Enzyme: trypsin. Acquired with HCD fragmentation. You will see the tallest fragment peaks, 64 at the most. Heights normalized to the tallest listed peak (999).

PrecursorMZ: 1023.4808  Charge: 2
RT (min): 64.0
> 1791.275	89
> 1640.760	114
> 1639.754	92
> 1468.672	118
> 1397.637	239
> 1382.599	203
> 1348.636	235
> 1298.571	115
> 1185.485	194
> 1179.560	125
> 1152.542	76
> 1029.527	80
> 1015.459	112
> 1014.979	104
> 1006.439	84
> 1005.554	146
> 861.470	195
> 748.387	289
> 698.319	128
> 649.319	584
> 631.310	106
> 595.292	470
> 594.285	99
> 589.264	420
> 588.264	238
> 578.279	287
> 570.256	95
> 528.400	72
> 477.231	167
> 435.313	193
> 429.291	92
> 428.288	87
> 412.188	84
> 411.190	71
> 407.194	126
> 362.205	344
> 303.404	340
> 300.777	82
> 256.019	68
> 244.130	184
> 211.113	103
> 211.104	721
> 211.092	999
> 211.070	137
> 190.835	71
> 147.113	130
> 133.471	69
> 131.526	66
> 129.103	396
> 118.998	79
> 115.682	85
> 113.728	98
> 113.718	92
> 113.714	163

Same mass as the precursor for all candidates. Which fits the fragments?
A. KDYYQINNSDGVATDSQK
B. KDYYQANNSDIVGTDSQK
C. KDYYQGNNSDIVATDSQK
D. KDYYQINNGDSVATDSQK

Choice C, KDYYQGNNSDIVATDSQK. Matched ions (b and y): 15 for A, 11 for B, 17 for C and 15 for D.

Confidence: high
Ion assignments: y1 at 147.113; y3 at 362.205; y4 at 477.231; y5 at 578.279; y6 at 649.319; y7 at 748.387; y8 at 861.470; y13 at 1348.636; y15 at 1639.754; b2 at 244.130; b3 at 407.194; b4 at 570.256; b5 at 698.319; b10 at 1185.485; b11 at 1298.571; b12 at 1397.637; b13 at 1468.672; y1-H2O at 129.103; y6-H2O at 631.310; y15 iso1 at 1640.760